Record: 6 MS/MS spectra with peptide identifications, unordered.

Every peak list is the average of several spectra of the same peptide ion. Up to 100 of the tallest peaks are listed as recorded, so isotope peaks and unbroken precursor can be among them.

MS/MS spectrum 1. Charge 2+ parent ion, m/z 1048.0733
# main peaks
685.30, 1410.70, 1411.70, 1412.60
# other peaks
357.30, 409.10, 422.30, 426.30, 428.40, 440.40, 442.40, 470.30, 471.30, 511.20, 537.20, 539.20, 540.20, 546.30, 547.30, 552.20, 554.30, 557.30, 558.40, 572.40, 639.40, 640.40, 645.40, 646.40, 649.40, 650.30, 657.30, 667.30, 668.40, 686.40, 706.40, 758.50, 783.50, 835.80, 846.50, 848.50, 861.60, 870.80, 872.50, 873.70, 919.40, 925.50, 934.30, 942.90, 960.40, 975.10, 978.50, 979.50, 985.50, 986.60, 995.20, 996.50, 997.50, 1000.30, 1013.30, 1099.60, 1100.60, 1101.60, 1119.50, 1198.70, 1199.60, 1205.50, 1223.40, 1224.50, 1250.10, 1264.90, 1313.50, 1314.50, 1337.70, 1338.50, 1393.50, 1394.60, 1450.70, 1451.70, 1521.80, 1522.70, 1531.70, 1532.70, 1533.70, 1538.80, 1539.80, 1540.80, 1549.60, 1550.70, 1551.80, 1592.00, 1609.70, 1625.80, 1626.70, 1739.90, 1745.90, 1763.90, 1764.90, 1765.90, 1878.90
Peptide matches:
#1 VEQISQPDVNINLVTLNAK	99%
Monoisotopic mass: 2094.1321 Da
From protein: Translocation and assembly module subunit TamB (tamB, P39321)
Labelled peaks: 1410.70 = y(13); 1411.70 = y(13) M+1; 685.30 = b(6); 1099.60 = y(10); 1626.70 = y(15) M+1; 667.30 = b(6)-H2O; 1100.60 = y(10) M+1; 546.30 = y(5); 1625.80 = y(15); 872.50 = y(8); 686.40 = b(6) M+1; 1538.80 = y(14); 645.40 = y(6); 985.50 = y(9); 470.30 = b(4); 1539.80 = y(14) M+1; 1763.90 = b(16); 1198.70 = y(11); 996.50 = b(9); 539.20 = b(5)-H2O; 758.50 = y(7); 978.50 = b(9)-H2O; 1450.70 = b(13); 986.60 = y(9) M+1; 1764.90 = b(16) M+1; 1199.60 = y(11) M+1; 646.40 = y(6) M+1; 997.50 = b(9) M+1; 547.30 = y(5) M+1; 1451.70 = b(13) M+1; 471.30 = b(4) M+1

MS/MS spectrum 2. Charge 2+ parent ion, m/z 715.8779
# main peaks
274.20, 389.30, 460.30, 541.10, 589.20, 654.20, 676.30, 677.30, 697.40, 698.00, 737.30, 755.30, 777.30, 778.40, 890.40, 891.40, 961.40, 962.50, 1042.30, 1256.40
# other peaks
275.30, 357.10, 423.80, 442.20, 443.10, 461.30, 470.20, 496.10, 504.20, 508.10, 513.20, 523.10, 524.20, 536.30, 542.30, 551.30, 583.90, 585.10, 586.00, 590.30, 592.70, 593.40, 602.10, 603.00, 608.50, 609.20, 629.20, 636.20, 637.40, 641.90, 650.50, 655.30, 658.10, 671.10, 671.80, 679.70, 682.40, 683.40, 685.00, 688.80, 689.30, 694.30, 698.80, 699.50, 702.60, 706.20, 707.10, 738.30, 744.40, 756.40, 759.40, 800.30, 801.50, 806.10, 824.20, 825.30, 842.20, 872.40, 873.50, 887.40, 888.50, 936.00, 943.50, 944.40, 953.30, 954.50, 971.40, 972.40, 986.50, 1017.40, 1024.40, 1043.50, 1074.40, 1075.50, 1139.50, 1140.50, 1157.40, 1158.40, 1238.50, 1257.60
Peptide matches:
#1 VEQLALTSEADVR	99%
Monoisotopic mass: 1429.7413 Da
From protein: Multifunctional CCA protein (cca, P06961)
Labelled peaks: 777.30 = y(7); 676.30 = y(6); 890.40 = y(8); 654.20 = b(6); 961.40 = y(9); 589.20 = y(5); 541.10 = b(5); 274.20 = y(2); 778.40 = y(7) M+1; 460.30 = y(4); 755.30 = b(7); 891.40 = y(8) M+1; 677.30 = y(6) M+1; 1042.30 = b(10); 389.30 = y(3) or y(7)^2; 737.30 = b(7)-H2O; 1256.40 = b(12); 962.50 = y(9) M+1; 971.40 = b(9); 953.30 = b(9)-H2O; 1157.40 = b(11); 1074.40 = y(10); 1257.60 = b(12) M+1; 842.20 = b(8); 655.30 = b(6) M+1; 872.40 = y(8)-H2O; 470.20 = b(4); 972.40 = b(9) M+1; 637.40 = b(6)-NH3; 636.20 = b(6)-H2O; 590.30 = y(5) M+1; 756.40 = b(7) M+1; 357.10 = b(3); 1139.50 = b(11)-H2O; 1238.50 = b(12)-H2O; 1075.50 = y(10) M+1; 1043.50 = b(10) M+1; 1158.40 = b(11) M+1; 1024.40 = b(10)-H2O; 513.20 = a(5); 873.50 = y(8)-H2O M+1; 524.20 = b(5)-NH3; 443.10 = y(4)-NH3; 523.10 = b(5)-H2O; 461.30 = y(4) M+1

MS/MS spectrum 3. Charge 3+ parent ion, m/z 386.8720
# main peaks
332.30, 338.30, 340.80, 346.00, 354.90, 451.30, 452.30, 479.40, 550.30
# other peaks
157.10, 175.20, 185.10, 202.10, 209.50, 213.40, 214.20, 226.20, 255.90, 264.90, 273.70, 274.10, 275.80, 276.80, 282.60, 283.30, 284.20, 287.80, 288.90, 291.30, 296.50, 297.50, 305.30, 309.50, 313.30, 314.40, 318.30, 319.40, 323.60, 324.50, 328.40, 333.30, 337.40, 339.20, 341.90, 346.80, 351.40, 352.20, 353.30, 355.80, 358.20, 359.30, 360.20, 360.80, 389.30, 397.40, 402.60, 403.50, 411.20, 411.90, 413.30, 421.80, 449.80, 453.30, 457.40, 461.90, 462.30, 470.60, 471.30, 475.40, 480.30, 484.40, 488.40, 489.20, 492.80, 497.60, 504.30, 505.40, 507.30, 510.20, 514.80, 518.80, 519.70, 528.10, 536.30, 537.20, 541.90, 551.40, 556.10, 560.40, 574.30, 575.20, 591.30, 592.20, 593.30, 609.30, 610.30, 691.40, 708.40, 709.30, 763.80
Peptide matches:
#1 SNGHNVVIYR	99%
Monoisotopic mass: 1157.5942 Da
From protein: Bifunctional protein TrpGD (trpGD, P00904)
Labelled peaks: 451.30 = y(3); 479.40 = y(8)^2; 354.90 = b(7)^2; 452.30 = y(3) M+1; 338.30 = y(2); 550.30 = y(4); 536.30 = y(9)^2; 609.30 = b(6); 305.30 = b(6)^2; 708.40 = b(7); 551.40 = y(4) M+1; 202.10 = b(2); 610.30 = b(6) M+1; 591.30 = b(6)-H2O; 411.20 = b(8)^2; 185.10 = b(2)-NH3; 709.30 = b(7) M+1

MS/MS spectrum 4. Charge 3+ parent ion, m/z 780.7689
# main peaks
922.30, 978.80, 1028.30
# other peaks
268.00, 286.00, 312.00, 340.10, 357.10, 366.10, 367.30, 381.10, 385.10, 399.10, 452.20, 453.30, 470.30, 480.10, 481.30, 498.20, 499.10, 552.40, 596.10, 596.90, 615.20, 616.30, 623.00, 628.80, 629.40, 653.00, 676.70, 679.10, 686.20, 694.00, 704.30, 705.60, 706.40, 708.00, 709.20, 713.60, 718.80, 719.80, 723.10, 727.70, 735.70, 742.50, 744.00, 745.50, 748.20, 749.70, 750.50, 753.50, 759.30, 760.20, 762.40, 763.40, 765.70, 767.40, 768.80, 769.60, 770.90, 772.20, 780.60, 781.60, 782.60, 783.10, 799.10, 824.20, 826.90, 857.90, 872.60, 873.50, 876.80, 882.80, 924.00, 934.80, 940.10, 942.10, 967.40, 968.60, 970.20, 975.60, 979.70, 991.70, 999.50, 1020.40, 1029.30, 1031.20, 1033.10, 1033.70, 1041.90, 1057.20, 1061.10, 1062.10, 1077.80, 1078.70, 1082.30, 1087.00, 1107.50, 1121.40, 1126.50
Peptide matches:
#1 VSVVIPVYNEQESLPELIRR	90%
Monoisotopic mass: 2339.2849 Da
From protein: Undecaprenyl-phosphate 4-deoxy-4-formamido-L-arabinose transferase (arnC, P77757)
Labelled peaks: 922.30 = y(15)^2; 978.80 = y(16)^2; 1028.30 = y(17)^2; 498.20 = b(5); 1077.80 = y(18)^2; 480.10 = b(5)-H2O; 718.80 = y(18)^3; 653.00 = y(16)^3; 499.10 = b(5) M+1; 481.30 = b(5)-H2O M+1

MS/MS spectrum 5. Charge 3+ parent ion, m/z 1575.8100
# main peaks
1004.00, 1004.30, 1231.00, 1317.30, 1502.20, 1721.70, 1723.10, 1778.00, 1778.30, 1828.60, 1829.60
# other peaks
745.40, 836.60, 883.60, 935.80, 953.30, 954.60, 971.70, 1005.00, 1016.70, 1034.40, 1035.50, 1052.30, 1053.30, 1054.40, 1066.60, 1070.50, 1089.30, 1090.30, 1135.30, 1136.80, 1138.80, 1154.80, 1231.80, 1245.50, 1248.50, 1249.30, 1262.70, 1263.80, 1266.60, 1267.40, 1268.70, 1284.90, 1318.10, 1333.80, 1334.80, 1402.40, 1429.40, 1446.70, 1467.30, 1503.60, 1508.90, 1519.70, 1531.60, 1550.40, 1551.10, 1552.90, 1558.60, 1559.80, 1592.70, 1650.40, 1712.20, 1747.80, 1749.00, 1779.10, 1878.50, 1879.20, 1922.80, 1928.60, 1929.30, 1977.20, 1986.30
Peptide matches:
#1 VSFSYDGNTVTLPVEIAEGLTAGQVGLPMGMSGIAPVLAGAHLEDLK	90%
Monoisotopic mass: 4724.4081 Da
From protein: NADH-quinone oxidoreductase subunit G (nuoG, P33602)
Labelled peaks: 1721.70 = y(35)^2 or y(17); 1828.60 = y(37)^2; 1004.30 = y(20)^2; 1778.30 = y(36)^2; 1231.00 = y(25)^2; 1317.30 = y(27)^2; 1502.20 = y(31)^2; 1262.70 = y(12); 1138.80 = y(23)^2; 1333.80 = y(13); 1558.60 = y(32)^2; 1446.70 = y(14); 1089.30 = y(22)^2; 1266.60 = b(12)-H2O or y(26)^2; 1928.60 = y(39)^2; 1263.80 = y(12) M+1; 1334.80 = y(13) M+1; 1402.40 = y(29)^2; 1592.70 = b(15)-NH3; 1066.60 = y(10); 1070.50 = b(10)

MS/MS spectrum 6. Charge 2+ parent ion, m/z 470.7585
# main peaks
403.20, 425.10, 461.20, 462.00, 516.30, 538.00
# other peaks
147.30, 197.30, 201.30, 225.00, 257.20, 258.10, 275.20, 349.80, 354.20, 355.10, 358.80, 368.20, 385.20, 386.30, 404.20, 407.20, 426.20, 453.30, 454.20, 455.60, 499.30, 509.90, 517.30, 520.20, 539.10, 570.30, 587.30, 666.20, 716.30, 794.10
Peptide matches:
#1 Q(pyro)IEALQQK	99%
Monoisotopic mass: 939.5025 Da
From protein: Aconitate hydratase B (acnB, P36683)
Labelled peaks: 403.20 = y(3); 538.00 = b(5); 425.10 = b(4); 516.30 = y(4); 587.30 = y(5); 386.30 = y(3)-NH3; 358.80 = y(6)^2; 385.20 = y(3)-H2O; 275.20 = y(2); 539.10 = b(5) M+1; 404.20 = y(3) M+1; 354.20 = b(3); 666.20 = b(6); 258.10 = y(2)-NH3; 520.20 = b(5)-H2O; 225.00 = b(2); 426.20 = b(4) M+1; 257.20 = y(2)-H2O; 570.30 = y(5)-NH3; 499.30 = y(4)-NH3; 407.20 = b(4)-H2O; 517.30 = y(4) M+1; 355.10 = b(3) M+1

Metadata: The sample derives from Escherichia coli. Fragmentation mode: CID. The fragment scans are low resolution (about ±0.5 m/z).